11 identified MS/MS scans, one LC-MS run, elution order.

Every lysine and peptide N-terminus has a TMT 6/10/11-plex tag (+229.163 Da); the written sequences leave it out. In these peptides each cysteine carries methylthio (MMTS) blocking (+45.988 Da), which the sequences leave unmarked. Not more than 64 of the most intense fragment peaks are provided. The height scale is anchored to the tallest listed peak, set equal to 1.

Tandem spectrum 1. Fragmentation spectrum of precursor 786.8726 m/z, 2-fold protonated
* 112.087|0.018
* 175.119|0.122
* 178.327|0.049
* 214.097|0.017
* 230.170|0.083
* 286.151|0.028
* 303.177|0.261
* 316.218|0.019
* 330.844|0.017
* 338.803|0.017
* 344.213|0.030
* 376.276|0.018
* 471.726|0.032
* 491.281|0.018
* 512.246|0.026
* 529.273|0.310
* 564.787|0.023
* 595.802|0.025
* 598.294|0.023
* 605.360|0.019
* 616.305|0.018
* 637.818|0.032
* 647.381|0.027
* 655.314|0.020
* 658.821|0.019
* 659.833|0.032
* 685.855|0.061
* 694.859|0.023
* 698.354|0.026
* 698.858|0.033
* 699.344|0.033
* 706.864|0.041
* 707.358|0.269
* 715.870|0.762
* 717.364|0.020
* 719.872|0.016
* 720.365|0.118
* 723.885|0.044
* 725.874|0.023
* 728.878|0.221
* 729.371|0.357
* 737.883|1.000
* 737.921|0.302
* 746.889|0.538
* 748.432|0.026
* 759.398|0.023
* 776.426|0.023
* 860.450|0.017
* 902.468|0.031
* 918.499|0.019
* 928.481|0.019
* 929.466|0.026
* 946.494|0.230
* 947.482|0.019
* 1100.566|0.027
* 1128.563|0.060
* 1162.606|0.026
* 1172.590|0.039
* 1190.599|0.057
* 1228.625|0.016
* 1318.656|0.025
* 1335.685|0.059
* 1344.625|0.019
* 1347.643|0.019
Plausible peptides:
1. NFRETS[+79.9663]PEQR 0.85
2. NFRET[+79.9663]SPEQR 0.10
Calculated mass: 1571.7296 Da
Precursor error: +0.6 ppm
Matched intensity: 39%
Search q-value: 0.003
Protein: Desmin (Des, P31001)
Organism: Mus musculus
Fragment assignments, assuming the first: y1 (175.119) | y2 (303.177) | y4 (529.273) | b1 (344.213) | b2 (491.281) | b3 (647.381) | b4 (776.426) | y2-NH3 (286.151) | y4-NH3 (512.246) | y5-H3PO4 (598.294) | y6-H3PO4 (699.344) | b4-NH3 (759.398) | b5-NH3 (860.450) | b6-H3PO4 (946.494) | b8-H3PO4 (1172.590) | a1 (316.218) | a4 (748.432) | p-H3PO4^2+ (737.883) | R-NH3 immonium (112.087) | intact tag (230.170)

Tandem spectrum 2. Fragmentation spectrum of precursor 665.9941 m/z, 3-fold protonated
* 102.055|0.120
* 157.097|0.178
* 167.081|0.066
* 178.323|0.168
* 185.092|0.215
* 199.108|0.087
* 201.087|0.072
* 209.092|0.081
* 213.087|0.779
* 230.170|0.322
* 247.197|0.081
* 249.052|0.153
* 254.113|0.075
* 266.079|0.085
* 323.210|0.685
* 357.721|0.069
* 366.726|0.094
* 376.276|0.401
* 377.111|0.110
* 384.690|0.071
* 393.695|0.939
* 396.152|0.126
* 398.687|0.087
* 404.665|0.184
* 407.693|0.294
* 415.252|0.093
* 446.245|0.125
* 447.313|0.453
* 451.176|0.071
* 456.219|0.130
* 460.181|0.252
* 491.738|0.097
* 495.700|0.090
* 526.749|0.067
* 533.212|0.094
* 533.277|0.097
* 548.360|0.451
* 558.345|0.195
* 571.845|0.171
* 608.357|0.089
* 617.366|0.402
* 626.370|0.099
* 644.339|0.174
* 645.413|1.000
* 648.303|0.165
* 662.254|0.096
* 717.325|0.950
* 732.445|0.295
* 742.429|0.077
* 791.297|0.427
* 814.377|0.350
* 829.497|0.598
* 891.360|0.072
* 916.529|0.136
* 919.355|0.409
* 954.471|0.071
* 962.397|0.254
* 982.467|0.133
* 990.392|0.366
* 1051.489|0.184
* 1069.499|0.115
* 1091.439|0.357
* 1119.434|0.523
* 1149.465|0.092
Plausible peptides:
1. SQ[+0.9840]S[+79.9663]DSPPASPSPTAK 0.85
Calculated mass: 1994.9604 Da
Precursor error: +0.1 ppm
Matched intensity: 41%
Protein: Protein phosphatase 1, regulatory subunit 12B (Ppp1r12b, A0A571BGD8)
Organism: Mus musculus
Fragment assignments: y1 (376.276) | y2 (447.313) | y3 (548.360) | y4 (645.413) | y4^2+ (323.210) | y5 (732.445) | y5^2+ (366.726) | y6 (829.497) | y6^2+ (415.252) | y7 (916.529) | b2 (446.245) | y5-H2O^2+ (357.721) | b5-H3PO4 (717.325) | b6-H3PO4 (814.377) | b8-H3PO4 (982.467) | b9-H3PO4 (1069.499) | b9-H2O (1149.465) | intact tag (230.170)

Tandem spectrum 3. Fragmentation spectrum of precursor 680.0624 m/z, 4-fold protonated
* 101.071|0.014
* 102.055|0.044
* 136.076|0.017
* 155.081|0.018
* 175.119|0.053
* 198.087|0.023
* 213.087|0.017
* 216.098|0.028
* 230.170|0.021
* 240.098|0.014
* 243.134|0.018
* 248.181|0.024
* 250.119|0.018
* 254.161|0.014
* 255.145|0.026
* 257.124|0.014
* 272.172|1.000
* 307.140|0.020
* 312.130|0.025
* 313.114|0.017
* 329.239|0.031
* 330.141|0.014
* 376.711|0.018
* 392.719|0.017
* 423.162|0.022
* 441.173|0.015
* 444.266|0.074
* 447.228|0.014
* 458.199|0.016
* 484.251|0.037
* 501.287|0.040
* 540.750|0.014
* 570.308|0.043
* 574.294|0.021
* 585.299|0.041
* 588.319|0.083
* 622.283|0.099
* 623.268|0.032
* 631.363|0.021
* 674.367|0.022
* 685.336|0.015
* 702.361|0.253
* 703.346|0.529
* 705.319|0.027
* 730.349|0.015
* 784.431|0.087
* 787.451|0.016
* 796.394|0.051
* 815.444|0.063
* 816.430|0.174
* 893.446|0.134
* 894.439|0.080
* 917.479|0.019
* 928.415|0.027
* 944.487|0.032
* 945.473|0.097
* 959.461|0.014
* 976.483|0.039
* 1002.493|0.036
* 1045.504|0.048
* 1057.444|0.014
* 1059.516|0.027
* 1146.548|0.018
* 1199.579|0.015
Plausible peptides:
1. VDGSN[+0.9840]LEGGS[+79.9663]QQGPSTPPNTPDPR 0.90
Calculated mass: 2716.2180 Da
Precursor error: +0.9 ppm
Matched intensity: 73%
Protein: Myozenin-2 (Myoz2, Q9JJW5)
Organism: Mus musculus
Fragment assignments: y1 (175.119) | y2 (272.172) | y4 (484.251) | y5 (585.299) | y7 (796.394) | y8 (893.446) | y8^2+ (447.228) | b1 (329.239) | b2 (444.266) | b3 (501.287) | b4 (588.319) | b5 (703.346) | b6 (816.430) | b7 (945.473) | b8 (1002.493) | b9 (1059.516) | y2-H2O (254.161) | y2-NH3 (255.145) | y9-H2O (976.483) | b4-H2O (570.308) | b5-H2O (685.336) | a7 (917.479) | internal-GP (155.081) | internal-NT-H2O (198.087) | internal-PD (213.087) | internal-NT (216.098) | internal-LE (243.134) | internal-QQ (257.124) | internal-PPNTPD (622.283) | Q immonium (101.071) | E immonium (102.055) | intact tag (230.170)

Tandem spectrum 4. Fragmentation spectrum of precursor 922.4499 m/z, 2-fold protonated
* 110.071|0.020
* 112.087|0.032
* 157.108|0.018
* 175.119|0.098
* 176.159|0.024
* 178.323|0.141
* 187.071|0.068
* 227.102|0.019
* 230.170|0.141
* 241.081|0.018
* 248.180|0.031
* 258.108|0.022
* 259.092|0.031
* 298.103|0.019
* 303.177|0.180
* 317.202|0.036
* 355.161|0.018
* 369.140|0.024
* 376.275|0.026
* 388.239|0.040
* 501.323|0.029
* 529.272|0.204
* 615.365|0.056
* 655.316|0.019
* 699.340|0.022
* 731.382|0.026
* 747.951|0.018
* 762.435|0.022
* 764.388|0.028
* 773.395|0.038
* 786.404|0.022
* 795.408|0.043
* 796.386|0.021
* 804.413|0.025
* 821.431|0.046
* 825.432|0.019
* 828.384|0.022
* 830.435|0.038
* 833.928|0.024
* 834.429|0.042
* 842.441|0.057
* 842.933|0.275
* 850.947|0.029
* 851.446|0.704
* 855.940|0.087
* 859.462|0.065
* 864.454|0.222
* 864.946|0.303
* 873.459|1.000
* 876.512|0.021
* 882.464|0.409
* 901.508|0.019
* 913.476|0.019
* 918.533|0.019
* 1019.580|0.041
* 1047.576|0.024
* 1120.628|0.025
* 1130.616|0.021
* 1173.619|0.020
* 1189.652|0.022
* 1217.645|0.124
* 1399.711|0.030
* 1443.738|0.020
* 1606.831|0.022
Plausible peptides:
1. SALNFRETS[+79.9663]PEQR 0.90
2. SALNFRET[+79.9663]SPEQR 0.10
Calculated mass: 1842.8828 Da
Precursor error: +1.3 ppm
Matched intensity: 41%
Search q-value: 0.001
Protein: Desmin (Des, P31001)
Organism: Mus musculus
Fragment assignments, assuming the first: y1 (175.119) | y2 (303.177) | y4 (529.272) | b1 (317.202) | b2 (388.239) | b3 (501.323) | b4 (615.365) | b5 (762.435) | b6 (918.533) | b7 (1047.576) | y1-H2O (157.108) | y6-H3PO4 (699.340) | y7-H3PO4 (828.384) | b6-NH3 (901.508) | b8-H2O (1130.616) | b9-H3PO4 (1217.645) | b11-H3PO4 (1443.738) | b12-H3PO4^2+ (786.404) | a7 (1019.580) | p-H3PO4^2+ (873.459) | internal-PEQ (355.161) | R-NH3 immonium (112.087) | intact tag (230.170)

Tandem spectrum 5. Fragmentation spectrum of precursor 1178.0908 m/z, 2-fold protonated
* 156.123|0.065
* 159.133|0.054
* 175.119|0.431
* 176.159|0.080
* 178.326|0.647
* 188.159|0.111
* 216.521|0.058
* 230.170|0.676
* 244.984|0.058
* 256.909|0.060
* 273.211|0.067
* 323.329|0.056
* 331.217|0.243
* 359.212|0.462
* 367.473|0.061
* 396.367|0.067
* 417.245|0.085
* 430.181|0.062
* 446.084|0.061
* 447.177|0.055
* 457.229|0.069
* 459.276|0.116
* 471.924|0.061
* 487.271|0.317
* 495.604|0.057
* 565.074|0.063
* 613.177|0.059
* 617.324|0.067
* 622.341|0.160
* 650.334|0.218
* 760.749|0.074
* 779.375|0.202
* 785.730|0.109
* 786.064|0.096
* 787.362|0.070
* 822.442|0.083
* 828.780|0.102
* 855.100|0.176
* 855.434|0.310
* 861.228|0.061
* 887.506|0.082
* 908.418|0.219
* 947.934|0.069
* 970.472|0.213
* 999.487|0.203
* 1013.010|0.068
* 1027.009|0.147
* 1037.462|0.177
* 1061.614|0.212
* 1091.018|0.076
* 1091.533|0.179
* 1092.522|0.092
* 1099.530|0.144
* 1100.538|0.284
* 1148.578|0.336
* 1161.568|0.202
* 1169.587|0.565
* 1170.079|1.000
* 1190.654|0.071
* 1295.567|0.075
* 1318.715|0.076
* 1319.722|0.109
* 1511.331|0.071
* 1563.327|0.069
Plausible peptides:
1. EQYEEEQESKAELQ[+0.9840]R 0.98
Calculated mass: 2354.1643 Da
Precursor error: +1.1 ppm
Matched intensity: 36%
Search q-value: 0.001
Protein: Myosin-2 (Myh2, G3UW82)
Organism: Mus musculus
Fragment assignments: y1 (175.119) | y3 (417.245) | y5 (617.324) | y7 (1061.614) | y8 (1190.654) | y9 (1318.715) | b1 (359.212) | b2 (487.271) | b3 (650.334) | b4 (779.375) | b5 (908.418) | b6 (1037.462) | a1 (331.217) | a2 (459.276) | a3 (622.341) | intact tag (230.170) | y9 M+1 (1319.722)

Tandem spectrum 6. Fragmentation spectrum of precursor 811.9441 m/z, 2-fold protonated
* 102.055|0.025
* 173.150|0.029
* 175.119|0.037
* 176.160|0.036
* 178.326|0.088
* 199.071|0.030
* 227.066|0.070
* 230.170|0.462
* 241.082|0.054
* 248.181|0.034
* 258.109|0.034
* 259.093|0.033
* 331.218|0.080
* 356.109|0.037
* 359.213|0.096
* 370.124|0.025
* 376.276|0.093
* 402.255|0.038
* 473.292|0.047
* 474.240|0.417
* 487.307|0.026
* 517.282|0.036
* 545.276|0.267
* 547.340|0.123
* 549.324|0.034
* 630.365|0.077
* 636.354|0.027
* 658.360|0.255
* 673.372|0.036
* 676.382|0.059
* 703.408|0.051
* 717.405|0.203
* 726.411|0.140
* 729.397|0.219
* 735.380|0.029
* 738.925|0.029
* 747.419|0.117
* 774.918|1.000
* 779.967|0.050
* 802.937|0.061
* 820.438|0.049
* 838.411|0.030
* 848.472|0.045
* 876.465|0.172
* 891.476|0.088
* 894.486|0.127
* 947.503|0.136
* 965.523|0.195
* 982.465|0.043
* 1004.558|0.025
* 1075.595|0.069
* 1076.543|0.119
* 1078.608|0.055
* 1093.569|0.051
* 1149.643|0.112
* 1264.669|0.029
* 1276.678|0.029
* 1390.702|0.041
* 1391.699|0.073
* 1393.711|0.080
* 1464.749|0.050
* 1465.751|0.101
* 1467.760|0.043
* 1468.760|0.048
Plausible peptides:
1. EDAIAFAEKNG 0.99
Calculated mass: 1621.8717 Da
Precursor error: +1.2 ppm
Matched intensity: 55%
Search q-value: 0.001
Protein: NADH dehydrogenase [ubiquinone] iron-sulfur protein 4, mitochondrial (Ndufs4, Q9CXZ1)
Organism: Mus musculus
Fragment assignments: y3 (547.340) | y4 (676.382) | y5 (747.419) | y6 (894.486) | y7 (965.523) | y8 (1078.608) | y9 (1149.643) | y10 (1264.669) | b1 (359.213) | b2 (474.240) | b3 (545.276) | b4 (658.360) | b5 (729.397) | b6 (876.465) | b7 (947.503) | b8 (1076.543) | b9^2+ (717.405) | a1 (331.218) | a3 (517.282) | a4 (630.365) | a6 (848.472) | p-H2O^2+ (802.937) | internal-EK (487.307) | E immonium (102.055) | intact tag (230.170)

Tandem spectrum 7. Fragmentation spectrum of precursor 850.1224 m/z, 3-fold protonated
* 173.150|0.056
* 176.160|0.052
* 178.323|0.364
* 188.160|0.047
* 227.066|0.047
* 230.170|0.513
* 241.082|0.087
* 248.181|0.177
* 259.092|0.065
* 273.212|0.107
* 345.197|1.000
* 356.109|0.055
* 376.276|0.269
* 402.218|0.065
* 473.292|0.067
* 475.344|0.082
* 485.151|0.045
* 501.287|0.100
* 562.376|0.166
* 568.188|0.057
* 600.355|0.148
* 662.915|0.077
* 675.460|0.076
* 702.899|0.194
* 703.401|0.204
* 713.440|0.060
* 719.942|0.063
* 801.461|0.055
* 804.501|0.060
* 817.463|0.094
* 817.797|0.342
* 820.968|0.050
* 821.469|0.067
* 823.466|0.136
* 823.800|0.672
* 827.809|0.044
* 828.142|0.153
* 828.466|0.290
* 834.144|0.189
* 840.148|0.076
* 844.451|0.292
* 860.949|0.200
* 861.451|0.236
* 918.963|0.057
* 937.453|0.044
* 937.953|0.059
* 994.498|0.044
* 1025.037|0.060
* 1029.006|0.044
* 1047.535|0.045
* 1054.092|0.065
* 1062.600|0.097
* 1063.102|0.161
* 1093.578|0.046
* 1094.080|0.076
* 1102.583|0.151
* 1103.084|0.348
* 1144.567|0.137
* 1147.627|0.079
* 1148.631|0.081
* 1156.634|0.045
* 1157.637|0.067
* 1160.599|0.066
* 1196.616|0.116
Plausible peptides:
1. N[+0.9840]GVVLDSNDKY[+79.9663]EISVK 0.90
Calculated mass: 2547.3442 Da
Precursor error: +0.5 ppm
Matched intensity: 56%
Protein: Titin (Ttn, A2ASS6)
Organism: Mus musculus
Fragment assignments: y1 (376.276) | y2 (475.344) | y3 (562.376) | y4 (675.460) | y5 (804.501) | y6 (1047.535) | y7^2+ (702.899) | y10^2+ (860.949) | y15^2+ (1102.583) | b1 (345.197) | b2 (402.218) | b3 (501.287) | b4 (600.355) | b5 (713.440) | b6 (828.466) | b9 (1144.567) | b12^2+ (937.453) | y15-H2O^2+ (1093.578) | y15-NH3^2+ (1094.080) | b14-NH3^2+ (1029.006) | a3 (473.292) | p-H3PO4^3+ (817.463) | p-NH3^3+ (844.451) | intact tag (230.170) | y7^2+ M+1 (703.401) | y10^2+ M+1 (861.451) | b12^2+ M+1 (937.953) | y15^2+ M+1 (1103.084)

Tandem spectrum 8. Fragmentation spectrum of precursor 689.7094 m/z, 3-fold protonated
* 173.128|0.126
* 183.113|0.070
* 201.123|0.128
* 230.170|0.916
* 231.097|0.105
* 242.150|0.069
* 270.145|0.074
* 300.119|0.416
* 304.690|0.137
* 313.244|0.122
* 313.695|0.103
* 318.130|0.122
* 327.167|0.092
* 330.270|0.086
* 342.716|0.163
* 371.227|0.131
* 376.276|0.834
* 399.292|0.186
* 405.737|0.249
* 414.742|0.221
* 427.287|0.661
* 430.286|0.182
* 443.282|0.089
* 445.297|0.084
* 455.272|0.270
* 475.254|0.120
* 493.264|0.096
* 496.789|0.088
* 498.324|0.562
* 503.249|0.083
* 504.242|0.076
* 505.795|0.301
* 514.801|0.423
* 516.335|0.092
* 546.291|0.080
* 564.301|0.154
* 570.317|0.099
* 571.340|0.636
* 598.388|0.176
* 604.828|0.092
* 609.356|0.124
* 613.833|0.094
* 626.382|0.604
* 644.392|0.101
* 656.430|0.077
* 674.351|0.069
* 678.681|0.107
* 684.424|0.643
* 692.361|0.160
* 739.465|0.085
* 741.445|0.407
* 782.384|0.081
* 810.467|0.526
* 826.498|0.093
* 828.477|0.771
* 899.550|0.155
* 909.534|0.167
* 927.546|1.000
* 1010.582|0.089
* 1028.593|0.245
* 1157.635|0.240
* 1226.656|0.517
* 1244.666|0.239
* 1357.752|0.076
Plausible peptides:
1. VNQIGSVTEAIQACK isolated at M+2 0.85
2. VNQIGSVTEAIQ[+0.9840]ACK isolated at M+1 0.10
Calculated mass: 2064.1113 Da
Matched intensity: 44%
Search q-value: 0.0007
Protein: Gamma-enolase (Eno2, P17183)
Organism: Mus musculus
Fragment assignments, assuming the first: y1 (376.276) | b2 (443.282) | b3 (571.340) | b4 (684.424) | b5 (741.445) | b6 (828.477) | b7 (927.546) | b8 (1028.593) | b9 (1157.635) | b6-H2O (810.467) | b7-H2O (909.534) | b8-H2O (1010.582) | a4 (656.430) | a7 (899.550) | intact tag (230.170)

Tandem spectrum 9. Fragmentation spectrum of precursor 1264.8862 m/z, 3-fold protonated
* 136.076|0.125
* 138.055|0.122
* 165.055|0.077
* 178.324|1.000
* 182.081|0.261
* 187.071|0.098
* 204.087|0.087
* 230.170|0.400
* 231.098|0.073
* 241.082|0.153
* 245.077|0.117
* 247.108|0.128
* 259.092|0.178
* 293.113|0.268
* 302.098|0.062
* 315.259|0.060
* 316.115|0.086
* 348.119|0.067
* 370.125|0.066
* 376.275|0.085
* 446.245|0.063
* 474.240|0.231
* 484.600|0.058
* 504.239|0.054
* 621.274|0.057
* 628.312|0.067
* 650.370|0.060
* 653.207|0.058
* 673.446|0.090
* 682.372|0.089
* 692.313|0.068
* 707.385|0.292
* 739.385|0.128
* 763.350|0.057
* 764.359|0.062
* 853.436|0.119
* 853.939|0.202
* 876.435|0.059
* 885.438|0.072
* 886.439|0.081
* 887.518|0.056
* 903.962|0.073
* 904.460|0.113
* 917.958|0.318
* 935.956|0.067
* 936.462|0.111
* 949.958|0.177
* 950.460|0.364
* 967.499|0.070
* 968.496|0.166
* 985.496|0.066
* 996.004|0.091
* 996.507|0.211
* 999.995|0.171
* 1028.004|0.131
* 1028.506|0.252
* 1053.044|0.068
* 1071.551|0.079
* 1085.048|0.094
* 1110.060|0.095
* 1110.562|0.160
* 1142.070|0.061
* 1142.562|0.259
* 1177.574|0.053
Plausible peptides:
1. EDM[+15.9949]AALEKDYEEVGVDS[+79.9663]VEGEGEEEGEEY isolated at M+2 0.90
Calculated mass: 3789.5905 Da
Matched intensity: 32%
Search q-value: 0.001
Fragment assignments: y1 (182.081) | b2 (474.240) | b3 (621.274) | b4 (692.313) | b5 (763.350) | b6 (876.435) | b9^2+ (739.385) | b11^2+ (885.438) | b12^2+ (949.958) | b14^2+ (1028.004) | y2-H2O (293.113) | b4-CH4SO (628.312) | a2 (446.245) | Y immonium (136.076) | intact tag (230.170) | b5 M+1 (764.359) | b12^2+ M+1 (950.460) | b14^2+ M+1 (1028.506)

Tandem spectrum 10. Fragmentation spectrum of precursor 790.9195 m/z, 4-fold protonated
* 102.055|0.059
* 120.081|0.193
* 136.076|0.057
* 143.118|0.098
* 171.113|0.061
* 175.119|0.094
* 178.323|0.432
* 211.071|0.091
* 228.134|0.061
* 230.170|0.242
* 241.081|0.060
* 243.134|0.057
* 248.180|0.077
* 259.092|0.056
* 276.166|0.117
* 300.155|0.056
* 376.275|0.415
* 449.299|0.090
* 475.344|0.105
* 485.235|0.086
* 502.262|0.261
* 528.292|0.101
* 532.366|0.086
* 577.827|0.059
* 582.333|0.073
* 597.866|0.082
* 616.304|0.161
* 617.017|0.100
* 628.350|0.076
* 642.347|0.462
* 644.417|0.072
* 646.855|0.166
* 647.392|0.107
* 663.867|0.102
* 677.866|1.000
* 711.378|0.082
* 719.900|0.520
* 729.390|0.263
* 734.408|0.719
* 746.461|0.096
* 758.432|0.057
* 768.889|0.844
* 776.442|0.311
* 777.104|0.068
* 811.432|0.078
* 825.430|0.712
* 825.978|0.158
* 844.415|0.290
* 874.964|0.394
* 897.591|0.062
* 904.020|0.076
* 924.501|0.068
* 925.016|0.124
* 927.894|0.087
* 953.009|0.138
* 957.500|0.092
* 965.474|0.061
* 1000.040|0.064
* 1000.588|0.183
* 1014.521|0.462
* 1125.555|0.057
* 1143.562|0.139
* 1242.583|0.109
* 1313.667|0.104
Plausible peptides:
1. KLS[+79.9663]QPAEEDLVVGLQ[+0.9840]GLDLNPETR 0.90
Calculated mass: 3159.6470 Da
Precursor error: +0.6 ppm
Matched intensity: 56%
Protein: Protein deacetylase HDAC6 (Hdac6, Q9Z2V5)
Organism: Mus musculus
Fragment assignments: y1 (175.119) | y2 (276.166) | y4 (502.262) | y5 (616.304) | y6 (729.390) | y7 (844.415) | y8 (957.500) | y9 (1014.521) | y10 (1143.562) | y12 (1313.667) | b6^2+ (582.333) | b7^2+ (646.855) | b8^2+ (711.378) | b9^2+ (768.889) | b10^2+ (825.430) | b11^2+ (874.964) | b12^2+ (924.501) | b13^2+ (953.009) | y4-NH3 (485.235) | y10-H2O (1125.555) | b4-H3PO4 (897.591) | b4-H3PO4^2+ (449.299) | b7-H3PO4^2+ (597.866) | b9-H3PO4^2+ (719.900) | b10-H3PO4^2+ (776.442) | b11-H3PO4^2+ (825.978) | b13-H3PO4^2+ (904.020) | internal-GL-CO (143.118) | internal-GL (171.113) | internal-LN (228.134) | internal-EE-H2O (241.081) | internal-LQ[+0.9840] (243.134) | internal-EE (259.092) | internal-GLQ[+0.9840] (300.155) | E immonium (102.055) | intact tag (230.170)

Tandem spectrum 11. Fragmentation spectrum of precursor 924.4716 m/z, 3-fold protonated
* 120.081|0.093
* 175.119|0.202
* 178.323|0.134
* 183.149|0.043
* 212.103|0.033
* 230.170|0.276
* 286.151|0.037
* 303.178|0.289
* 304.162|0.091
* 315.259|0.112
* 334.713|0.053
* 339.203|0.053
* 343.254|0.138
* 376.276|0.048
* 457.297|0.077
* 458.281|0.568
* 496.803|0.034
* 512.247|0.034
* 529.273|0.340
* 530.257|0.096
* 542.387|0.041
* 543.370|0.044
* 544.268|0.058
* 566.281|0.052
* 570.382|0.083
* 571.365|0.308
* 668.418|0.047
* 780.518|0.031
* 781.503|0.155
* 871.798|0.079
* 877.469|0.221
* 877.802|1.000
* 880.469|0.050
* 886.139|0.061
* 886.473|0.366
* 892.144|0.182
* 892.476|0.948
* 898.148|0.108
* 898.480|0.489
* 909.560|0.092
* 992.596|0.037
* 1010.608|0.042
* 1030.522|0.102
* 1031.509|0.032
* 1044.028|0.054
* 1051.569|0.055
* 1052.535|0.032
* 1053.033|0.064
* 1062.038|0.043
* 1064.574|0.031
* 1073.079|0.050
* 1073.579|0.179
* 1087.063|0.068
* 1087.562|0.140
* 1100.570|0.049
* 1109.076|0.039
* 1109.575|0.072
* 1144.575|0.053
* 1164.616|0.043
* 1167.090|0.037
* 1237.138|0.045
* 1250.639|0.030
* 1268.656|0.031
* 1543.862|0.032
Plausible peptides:
1. IN[+0.9840]LPIQT[+79.9663]FSALNFRETSPEQR 0.90
Calculated mass: 2770.3894 Da
Precursor error: +1.3 ppm
Matched intensity: 34%
Protein: Desmin (Des, P31001)
Organism: Mus musculus
Fragment assignments: y1 (175.119) | y2 (303.178) | y4 (529.273) | b1 (343.254) | b2 (458.281) | b3 (571.365) | b4 (668.418) | b5 (781.503) | b6 (909.560) | y2-NH3 (286.151) | y4-NH3 (512.247) | y9-H2O^2+ (566.281) | b7-H3PO4 (992.596) | b17-H3PO4^2+ (1073.079) | a1 (315.259) | a3 (543.370) | internal-PIQ (339.203) | F immonium (120.081) | intact tag (230.170)

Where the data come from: Biological source: Mus musculus. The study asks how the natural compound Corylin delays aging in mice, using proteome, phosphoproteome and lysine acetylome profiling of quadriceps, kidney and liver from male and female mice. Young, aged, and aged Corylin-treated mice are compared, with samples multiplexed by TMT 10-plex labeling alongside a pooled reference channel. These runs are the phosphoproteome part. The sample: strain: C57BL/6J; material: quadriceps muscle; extract: TiO2 phosphopeptide enrichment (acetyl-lysine flow-through); sex: male; mixed groups: young, aged, aged + Corylin, pooled reference. Cleavage enzyme: trypsin. Recorded on Orbitrap Fusion Lumos.